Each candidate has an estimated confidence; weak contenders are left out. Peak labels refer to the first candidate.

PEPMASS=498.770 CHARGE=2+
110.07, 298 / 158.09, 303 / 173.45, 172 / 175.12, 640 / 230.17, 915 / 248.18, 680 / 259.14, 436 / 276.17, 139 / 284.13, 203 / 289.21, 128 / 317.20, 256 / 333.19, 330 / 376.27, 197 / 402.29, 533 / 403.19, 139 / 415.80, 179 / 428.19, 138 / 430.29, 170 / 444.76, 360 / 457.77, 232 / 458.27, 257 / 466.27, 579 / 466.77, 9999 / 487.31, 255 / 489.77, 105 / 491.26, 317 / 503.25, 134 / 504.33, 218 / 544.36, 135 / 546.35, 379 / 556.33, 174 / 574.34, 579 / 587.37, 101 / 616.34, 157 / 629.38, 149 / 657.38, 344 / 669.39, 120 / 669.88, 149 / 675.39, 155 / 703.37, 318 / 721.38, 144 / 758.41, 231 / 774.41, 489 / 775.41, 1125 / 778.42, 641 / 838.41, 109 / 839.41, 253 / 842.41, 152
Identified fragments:
175.12: y1
276.17: y2
284.13: y5^2+
317.20: b1
430.29: b2
487.31: b3
574.34: b4
721.38: b5
158.09: y1-17
259.14: y2-17
503.25: y5-64
616.34: y6-64
556.33: b4-18
657.38: b5-64
703.37: b5-18
289.21: a1
402.29: a2
546.35: a4
466.77: p-64^2+
489.77: p-18^2+
230.17: tag ion
Candidate peptides:
  [TMT6plex]-SIGSM[Oxidation]TR [0.99]
Molecular formula: C37[13C]4H74N11[15N]O14S; Theoretical neutral mass: 995.5273 Da; Share of listed intensity explained: 67%; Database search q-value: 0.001; Measured neutral mass: 995.525 Da

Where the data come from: The sample material stems from Arabidopsis thaliana. The sample: material: seedling. Proteins were subjected to digestion with trypsin. Instrument: Q Exactive; fragmentation: HCD.